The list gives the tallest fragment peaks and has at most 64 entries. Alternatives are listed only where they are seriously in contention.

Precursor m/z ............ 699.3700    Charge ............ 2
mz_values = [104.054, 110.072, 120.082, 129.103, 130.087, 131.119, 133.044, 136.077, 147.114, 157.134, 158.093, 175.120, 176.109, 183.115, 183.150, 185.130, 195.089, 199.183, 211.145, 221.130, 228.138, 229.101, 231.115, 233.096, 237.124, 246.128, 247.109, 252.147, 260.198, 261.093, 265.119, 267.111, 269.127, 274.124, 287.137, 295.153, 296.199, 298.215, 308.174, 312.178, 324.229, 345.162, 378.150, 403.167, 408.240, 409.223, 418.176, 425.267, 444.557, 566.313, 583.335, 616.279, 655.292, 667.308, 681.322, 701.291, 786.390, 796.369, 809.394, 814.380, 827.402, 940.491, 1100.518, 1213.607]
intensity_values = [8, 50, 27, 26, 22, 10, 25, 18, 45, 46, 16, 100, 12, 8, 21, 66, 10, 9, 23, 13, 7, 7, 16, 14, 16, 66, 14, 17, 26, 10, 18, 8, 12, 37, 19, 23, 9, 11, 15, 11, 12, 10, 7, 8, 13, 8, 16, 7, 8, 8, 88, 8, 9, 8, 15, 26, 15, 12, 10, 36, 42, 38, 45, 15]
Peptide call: IAIC(cam)LEDGTLHR (0.99)
PTMs: carbamidomethylation on C4
Molecular formula: C59H100N18O19S
Calculated mass: 1396.7133 Da
Explained intensity: 54%
Measured neutral mass: 1396.725 Da
Peak assignments:
175.120  y1
583.335  y5
246.128  internal IC(cam)-CO
185.130  b2
110.072  immonium H
157.134  a2
1100.518  y9
827.402  y7
940.491  y8
274.124  internal IC(cam)
133.044  immonium C(cam)
295.153  y2-NH3
158.093  y1-NH3
1213.607  y10
408.240  y3-NH3
312.178  y2
298.215  b3
345.162  internal AIC(cam)
809.394  y7-H2O
403.167  internal C(cam)LE
409.223  internal GTLH
566.313  y5-NH3
425.267  y3

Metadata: The study covers Rattus norvegicus and Clonorchis sinensis. Conditions of this sample: time: adult stage. The protein sample was treated with trypsin for digestion. The mass spectrometer used for acquisition was LTQ Orbitrap Elite.